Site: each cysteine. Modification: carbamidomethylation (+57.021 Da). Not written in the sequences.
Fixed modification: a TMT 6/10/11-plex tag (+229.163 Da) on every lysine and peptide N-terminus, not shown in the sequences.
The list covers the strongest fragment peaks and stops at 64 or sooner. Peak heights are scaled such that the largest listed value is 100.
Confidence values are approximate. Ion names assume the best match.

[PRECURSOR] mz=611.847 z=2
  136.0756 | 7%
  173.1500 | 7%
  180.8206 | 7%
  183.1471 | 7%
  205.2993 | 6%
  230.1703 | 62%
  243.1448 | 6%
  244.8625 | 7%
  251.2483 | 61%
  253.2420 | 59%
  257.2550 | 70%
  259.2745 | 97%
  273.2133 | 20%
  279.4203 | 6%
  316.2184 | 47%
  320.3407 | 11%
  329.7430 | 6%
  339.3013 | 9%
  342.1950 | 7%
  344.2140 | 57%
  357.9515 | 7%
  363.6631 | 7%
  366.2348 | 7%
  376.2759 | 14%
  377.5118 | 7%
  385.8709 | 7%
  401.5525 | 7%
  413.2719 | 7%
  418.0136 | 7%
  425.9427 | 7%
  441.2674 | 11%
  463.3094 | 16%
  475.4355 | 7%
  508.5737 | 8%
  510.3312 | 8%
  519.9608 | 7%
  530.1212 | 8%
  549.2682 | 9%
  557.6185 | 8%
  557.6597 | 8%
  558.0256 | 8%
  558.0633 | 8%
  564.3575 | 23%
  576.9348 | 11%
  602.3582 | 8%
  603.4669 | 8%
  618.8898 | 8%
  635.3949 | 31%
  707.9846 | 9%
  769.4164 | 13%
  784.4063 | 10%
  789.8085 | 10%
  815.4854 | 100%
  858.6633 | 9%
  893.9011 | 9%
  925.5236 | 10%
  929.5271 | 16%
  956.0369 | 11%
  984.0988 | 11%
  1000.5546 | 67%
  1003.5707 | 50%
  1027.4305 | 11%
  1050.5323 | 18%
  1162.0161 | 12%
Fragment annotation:
- 376.28: y1
- 463.31: y2
- 564.36: y3
- 635.39: y4
- 344.21: b1
- 441.27: b2
- 815.49: y6-CH4SO
- 316.22: a1
- 413.27: a2
- 230.17: whole tag
Peptide candidates:
* NPM(+15.99)ATSK (prob. 99%)
Modified residues: oxidation on M3
Calculated mass: 1221.6793 Da
Cleavages seen: 6 of 6
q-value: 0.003
Measured neutral mass: 1221.679 Da

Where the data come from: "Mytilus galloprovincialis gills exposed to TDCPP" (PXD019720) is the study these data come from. The specimen is from Mytilus galloprovincialis. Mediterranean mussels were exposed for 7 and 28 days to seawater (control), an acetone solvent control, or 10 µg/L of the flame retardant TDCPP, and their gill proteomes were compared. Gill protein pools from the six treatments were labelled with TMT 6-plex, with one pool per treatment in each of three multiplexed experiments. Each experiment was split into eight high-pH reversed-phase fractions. Sample conditions: run type: fraction series; material: gills; mixed conditions: control, solvent control (acetone) and TDCPP 10 µg/L at 7 and 28 days; extract: high pH reversed-phase peptide fraction; fraction: fraction 6. Protease: trypsin. Note that the instrument was LTQ Orbitrap Elite.